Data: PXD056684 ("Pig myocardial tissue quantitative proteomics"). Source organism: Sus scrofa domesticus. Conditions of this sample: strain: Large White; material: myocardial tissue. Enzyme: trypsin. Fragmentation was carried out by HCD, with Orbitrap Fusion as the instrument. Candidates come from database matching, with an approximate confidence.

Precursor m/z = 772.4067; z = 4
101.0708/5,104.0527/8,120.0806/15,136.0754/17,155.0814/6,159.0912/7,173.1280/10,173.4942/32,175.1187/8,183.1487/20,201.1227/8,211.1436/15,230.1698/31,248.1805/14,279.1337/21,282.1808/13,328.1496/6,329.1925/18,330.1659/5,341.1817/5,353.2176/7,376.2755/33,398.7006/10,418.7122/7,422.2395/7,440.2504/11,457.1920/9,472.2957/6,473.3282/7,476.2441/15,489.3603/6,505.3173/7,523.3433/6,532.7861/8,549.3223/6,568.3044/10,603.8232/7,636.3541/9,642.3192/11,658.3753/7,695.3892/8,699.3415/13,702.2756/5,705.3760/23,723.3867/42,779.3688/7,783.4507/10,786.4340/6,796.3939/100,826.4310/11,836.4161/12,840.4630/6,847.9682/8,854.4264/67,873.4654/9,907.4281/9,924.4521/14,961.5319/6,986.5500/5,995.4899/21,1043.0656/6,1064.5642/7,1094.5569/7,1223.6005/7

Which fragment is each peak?
175.1187 is y1; 329.1925 is y3; 642.3192 is y6; 699.3415 is y7; 796.3939 is y8; 398.7006 is y8^2; 924.4521 is y9; 995.4899 is y10; 1094.5569 is y11; 1223.6005 is y12; 549.3223 is b3; 636.3541 is b4; 723.3867 is b5; 854.4264 is b6; 1064.5642 is b8; 779.3688 is y8-NH3; 907.4281 is y9-NH3; 705.3760 is b5-H2O; 836.4161 is b6-H2O; 695.3892 is a5; 826.4310 is a6; 155.0814 is int PG; 173.1280 is int SI-CO; 183.1487 is int PL-CO; 201.1227 is int SI; 211.1436 is int PL; 282.1808 is int PLA; 330.1659 is int SLE; 353.2176 is int PLAA; 440.2504 is int PLAAS; 101.0708 is imm Q; 104.0527 is imm M; 120.0806 is imm F; 230.1698 is tag ion

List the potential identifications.
[TMT6plex]-ATFSSMPLAASISAVSLEVAQPGPSEGPR
How sure: very high, 99%

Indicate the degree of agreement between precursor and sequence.
Expected m/z 772.4062; deviation +0.6 ppm.

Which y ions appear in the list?
y1, y3, y6, y7, y8, y9, y10, y11 and y12.

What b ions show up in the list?
b3, b4, b5, b6 and b8.

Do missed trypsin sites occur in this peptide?
It has none.